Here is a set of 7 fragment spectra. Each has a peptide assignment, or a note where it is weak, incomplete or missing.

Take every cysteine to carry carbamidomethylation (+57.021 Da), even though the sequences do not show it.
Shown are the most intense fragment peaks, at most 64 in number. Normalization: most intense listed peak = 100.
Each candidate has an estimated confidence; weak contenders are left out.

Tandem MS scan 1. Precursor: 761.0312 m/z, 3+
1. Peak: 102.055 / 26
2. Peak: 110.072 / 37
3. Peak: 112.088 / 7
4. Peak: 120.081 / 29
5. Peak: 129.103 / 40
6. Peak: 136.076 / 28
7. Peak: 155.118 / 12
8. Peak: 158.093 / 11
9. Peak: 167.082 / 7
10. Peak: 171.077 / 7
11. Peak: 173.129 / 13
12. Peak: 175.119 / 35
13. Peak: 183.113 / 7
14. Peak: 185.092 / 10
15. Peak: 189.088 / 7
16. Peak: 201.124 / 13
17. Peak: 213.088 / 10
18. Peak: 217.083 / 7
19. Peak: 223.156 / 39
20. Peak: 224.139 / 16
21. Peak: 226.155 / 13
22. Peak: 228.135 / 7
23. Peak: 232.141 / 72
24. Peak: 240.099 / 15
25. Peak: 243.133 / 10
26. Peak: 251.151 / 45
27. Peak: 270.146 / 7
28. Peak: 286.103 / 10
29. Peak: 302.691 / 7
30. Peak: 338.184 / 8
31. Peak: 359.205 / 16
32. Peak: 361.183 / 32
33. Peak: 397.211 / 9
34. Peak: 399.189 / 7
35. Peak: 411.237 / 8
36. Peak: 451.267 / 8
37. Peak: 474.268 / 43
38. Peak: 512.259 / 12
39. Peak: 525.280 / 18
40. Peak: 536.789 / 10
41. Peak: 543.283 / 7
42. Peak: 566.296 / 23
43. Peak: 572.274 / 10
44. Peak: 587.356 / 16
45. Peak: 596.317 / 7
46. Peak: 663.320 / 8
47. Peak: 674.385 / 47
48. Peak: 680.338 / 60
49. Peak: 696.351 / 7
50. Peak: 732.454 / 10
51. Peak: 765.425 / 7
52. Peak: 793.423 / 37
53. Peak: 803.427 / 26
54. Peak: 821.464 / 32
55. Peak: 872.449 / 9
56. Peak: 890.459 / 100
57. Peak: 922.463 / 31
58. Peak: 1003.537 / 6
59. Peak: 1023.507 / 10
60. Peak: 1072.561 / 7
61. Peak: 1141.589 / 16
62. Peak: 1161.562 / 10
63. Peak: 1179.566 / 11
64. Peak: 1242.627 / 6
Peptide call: unidentified

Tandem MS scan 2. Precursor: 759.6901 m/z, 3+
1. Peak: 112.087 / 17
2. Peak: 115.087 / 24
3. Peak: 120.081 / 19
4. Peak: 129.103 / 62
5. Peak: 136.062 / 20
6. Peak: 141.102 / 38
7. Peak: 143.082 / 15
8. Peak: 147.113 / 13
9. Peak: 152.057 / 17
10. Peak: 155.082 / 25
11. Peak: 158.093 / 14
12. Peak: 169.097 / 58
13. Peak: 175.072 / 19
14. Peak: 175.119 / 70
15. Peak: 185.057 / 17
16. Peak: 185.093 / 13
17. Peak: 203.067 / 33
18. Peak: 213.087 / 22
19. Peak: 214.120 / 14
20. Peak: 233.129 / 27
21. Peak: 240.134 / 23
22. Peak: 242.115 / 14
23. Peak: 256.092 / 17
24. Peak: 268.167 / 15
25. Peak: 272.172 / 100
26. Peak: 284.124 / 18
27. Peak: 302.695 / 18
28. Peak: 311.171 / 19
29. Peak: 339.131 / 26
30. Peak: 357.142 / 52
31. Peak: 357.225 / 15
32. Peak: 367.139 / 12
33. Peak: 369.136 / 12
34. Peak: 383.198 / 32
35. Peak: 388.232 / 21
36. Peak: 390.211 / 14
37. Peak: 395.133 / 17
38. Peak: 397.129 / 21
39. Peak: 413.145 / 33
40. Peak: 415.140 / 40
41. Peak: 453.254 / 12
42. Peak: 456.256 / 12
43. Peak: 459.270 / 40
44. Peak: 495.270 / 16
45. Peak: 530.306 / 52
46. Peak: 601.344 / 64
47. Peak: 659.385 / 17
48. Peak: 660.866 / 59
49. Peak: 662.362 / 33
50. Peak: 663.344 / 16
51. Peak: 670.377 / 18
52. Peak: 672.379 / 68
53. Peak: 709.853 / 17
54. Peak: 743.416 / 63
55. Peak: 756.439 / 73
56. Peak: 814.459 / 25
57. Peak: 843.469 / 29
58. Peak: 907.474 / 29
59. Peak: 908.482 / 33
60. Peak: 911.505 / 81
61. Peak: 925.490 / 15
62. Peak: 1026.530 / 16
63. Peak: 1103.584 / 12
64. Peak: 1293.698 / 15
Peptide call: none found

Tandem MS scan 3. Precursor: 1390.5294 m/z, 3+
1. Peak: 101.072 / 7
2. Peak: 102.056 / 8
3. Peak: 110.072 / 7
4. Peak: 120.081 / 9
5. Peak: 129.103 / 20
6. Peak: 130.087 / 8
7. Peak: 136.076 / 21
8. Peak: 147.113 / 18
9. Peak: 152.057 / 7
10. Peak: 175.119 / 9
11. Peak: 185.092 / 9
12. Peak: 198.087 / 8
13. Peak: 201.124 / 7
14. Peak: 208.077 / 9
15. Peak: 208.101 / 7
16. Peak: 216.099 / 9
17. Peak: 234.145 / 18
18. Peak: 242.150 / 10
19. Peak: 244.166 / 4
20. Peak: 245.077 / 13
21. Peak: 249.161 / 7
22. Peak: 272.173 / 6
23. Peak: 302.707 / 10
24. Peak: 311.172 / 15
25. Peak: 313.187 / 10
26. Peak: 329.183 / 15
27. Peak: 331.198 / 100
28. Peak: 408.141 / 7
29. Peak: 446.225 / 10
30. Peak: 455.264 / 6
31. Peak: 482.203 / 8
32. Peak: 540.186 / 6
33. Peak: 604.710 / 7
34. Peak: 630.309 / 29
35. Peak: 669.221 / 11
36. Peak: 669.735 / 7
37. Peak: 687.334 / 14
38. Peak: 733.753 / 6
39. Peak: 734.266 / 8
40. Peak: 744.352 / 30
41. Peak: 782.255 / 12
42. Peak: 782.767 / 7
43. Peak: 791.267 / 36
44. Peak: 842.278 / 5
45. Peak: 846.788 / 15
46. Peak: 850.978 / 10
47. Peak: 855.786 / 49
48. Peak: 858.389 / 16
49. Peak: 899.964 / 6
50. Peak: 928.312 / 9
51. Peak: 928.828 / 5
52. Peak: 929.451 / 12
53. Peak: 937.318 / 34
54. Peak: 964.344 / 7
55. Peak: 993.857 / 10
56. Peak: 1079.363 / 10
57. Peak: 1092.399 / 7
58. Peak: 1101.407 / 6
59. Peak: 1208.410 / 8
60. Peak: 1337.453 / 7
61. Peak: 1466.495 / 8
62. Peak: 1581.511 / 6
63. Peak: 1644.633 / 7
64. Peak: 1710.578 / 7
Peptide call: no reliable match

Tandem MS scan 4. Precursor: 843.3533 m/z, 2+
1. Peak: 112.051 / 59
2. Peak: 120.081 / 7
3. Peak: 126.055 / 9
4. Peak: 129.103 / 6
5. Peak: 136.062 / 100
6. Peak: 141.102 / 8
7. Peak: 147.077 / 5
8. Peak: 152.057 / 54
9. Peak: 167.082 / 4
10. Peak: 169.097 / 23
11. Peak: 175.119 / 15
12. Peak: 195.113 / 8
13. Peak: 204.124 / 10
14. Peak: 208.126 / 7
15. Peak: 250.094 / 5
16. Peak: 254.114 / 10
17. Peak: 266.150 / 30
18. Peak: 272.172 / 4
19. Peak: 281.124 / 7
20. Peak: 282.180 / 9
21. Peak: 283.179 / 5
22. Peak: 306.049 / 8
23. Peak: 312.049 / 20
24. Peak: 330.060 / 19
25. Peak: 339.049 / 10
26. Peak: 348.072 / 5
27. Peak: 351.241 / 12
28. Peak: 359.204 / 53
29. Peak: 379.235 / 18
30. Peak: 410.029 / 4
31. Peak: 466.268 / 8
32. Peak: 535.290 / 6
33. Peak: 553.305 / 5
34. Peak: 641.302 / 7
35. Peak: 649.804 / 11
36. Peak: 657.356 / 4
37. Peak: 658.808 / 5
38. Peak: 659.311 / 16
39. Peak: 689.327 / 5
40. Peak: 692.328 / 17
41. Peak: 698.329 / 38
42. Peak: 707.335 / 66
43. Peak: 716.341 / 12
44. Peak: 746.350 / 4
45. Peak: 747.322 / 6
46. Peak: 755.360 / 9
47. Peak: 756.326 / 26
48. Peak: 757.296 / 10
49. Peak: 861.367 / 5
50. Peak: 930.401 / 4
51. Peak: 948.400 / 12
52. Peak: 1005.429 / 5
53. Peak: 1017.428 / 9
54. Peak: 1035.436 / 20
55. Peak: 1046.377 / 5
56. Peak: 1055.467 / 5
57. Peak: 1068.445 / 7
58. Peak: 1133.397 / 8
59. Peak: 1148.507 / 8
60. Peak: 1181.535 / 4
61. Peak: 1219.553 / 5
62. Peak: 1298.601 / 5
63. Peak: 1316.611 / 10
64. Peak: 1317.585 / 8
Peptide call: SSPPALSSSDSGSS(+79.97)PSR (prob. 0.70) or SSPPALSSSDS(+79.97)GSSPSR (prob. 0.15) or SSPPALSSSDSGS(+79.97)SPSR (prob. 0.10)
Too few site-determining ions to place the modification firmly.
Matched peaks (top candidate): y1 = 175.119, y3 = 359.204, y7 = 757.296, y10 = 1046.377, y11 = 1133.397, y15++ = 756.326, b6 = 553.305, y7-H3PO4 = 659.311, y9-H3PO4 = 861.367, y10-H3PO4 = 948.400, y11-H3PO4 = 1035.436, y12-H3PO4 = 1148.507, y13-H3PO4 = 1219.553, y14-H3PO4 = 1316.611, y14-H3PO4++ = 658.808, y15-H3PO4++ = 707.335, y15-H2O++ = 747.322, b3-H2O = 254.114, b6-H2O = 535.290, b12-H2O = 1055.467, a2 = 147.077, internal PPA = 266.150, internal PAL = 282.180, internal PPAL = 379.235, internal PPALS = 466.268

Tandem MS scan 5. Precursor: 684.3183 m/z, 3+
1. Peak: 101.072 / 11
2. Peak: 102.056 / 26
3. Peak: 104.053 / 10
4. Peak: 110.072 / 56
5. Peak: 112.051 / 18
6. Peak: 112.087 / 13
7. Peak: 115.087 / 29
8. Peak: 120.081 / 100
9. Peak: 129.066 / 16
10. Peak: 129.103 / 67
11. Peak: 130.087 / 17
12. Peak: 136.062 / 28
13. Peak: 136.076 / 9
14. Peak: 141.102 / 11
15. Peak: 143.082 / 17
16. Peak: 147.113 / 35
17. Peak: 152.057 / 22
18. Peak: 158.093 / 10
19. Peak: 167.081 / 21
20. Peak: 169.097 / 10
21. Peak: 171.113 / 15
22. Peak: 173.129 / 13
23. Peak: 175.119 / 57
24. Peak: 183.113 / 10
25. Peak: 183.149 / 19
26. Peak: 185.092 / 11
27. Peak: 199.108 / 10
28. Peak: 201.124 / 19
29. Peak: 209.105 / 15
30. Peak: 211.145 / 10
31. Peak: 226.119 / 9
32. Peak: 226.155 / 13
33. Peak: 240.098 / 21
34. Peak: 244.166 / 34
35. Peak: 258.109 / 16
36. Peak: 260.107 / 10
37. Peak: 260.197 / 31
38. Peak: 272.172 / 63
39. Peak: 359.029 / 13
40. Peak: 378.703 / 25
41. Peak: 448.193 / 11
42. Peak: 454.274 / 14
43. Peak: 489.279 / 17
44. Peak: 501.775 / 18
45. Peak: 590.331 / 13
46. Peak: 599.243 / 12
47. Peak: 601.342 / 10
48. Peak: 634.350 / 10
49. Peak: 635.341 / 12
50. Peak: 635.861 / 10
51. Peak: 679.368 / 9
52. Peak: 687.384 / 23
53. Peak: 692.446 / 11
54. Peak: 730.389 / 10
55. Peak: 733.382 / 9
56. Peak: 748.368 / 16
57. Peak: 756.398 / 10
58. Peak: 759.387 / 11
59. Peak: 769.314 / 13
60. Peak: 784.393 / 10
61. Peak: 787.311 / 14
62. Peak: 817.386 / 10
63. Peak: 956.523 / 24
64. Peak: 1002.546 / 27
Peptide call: MAGMHASTPISLS(+79.97)PTSGGIR (prob. 0.95)
Modifications: phosphorylation on S13
Error: -2.3 ppm
Residues the ladder does not order: M1-G3, M4-A6, S7-S13, S16-I19
Matched peaks: y1 = 175.119, y5 = 489.279, y6 = 590.331, y7 = 687.384, b3 = 260.107, b6 = 599.243, y1-NH3 = 158.093, y8-H3PO4 = 756.398, y8-H3PO4++ = 378.703, y10-H3PO4 = 956.523, y13-H3PO4++ = 634.350, b8-H2O = 769.314, Imm-M = 104.053, Imm-H = 110.072, Imm-R-NH3 = 112.087

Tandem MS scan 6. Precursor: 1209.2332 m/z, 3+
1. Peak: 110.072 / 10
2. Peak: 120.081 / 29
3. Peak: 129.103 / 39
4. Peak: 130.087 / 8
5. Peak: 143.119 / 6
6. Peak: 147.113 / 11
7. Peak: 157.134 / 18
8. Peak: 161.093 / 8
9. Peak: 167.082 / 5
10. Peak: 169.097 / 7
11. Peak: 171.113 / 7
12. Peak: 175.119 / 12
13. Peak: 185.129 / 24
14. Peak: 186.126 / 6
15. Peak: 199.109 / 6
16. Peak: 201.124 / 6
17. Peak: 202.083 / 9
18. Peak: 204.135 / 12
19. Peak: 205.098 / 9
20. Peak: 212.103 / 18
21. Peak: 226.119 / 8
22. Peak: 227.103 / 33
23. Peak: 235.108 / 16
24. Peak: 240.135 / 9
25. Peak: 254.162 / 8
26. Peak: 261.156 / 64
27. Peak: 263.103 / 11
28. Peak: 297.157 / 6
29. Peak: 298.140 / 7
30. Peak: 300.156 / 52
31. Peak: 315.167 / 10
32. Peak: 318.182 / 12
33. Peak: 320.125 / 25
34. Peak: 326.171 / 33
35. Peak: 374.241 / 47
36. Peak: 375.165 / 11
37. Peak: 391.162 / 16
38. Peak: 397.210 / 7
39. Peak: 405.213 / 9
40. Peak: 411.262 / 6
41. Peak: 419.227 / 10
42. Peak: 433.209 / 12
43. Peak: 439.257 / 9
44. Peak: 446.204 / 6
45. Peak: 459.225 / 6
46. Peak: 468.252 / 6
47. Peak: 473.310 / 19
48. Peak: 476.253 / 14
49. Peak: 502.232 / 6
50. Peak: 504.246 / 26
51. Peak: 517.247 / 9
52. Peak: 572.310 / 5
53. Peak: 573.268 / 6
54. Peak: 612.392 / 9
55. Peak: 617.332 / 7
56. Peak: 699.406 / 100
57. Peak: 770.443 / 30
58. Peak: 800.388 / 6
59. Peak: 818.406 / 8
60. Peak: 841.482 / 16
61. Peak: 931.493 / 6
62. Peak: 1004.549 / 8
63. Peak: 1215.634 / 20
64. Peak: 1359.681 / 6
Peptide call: not identified

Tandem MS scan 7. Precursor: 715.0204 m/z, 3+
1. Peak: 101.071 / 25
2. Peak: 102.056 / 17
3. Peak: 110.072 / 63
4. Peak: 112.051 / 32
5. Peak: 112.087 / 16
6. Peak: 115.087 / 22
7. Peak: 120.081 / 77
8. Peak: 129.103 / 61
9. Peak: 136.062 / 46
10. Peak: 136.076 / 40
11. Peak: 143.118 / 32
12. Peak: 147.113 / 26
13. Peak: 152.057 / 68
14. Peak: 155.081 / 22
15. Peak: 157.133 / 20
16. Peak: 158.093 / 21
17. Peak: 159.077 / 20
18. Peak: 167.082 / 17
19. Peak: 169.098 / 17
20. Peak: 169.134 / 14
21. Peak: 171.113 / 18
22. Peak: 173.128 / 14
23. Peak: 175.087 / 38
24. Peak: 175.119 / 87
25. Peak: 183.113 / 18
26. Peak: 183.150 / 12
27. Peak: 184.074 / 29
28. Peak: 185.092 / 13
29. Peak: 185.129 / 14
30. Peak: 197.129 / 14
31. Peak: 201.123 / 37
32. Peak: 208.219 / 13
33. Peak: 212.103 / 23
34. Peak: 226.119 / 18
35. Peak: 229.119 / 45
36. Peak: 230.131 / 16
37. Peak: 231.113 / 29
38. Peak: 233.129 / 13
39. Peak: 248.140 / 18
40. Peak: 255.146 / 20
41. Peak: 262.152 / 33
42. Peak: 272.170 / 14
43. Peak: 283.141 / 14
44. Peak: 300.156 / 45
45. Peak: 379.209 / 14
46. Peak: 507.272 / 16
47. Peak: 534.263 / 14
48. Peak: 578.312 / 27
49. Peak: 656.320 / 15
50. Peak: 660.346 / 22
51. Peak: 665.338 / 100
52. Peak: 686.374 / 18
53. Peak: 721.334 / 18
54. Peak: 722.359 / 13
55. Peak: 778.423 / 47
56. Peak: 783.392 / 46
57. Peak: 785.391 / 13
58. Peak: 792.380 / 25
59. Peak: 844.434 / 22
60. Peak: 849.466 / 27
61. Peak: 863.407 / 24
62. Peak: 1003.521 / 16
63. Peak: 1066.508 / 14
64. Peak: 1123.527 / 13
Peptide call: IDALQTKT(+79.97)DDLAISAQGFR (prob. 0.50) or IDALQT(+79.97)KTDDLAISAQGFR (prob. 0.45)
Too few site-determining ions to place the modification firmly.
Matched peaks (top candidate): y1 = 175.119, y3 = 379.209, y4 = 507.272, y5 = 578.312, y6 = 665.338, y7 = 778.423, y8 = 849.466, b2 = 229.119, b3 = 300.156, y1-NH3 = 158.093, a2 = 201.123, Imm-Q = 101.071, Imm-R-NH3 = 112.087, Imm-F = 120.081

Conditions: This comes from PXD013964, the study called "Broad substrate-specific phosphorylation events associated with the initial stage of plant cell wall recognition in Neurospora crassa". The sample originates from Neurospora crassa. Mass spectrometer used: Q Exactive.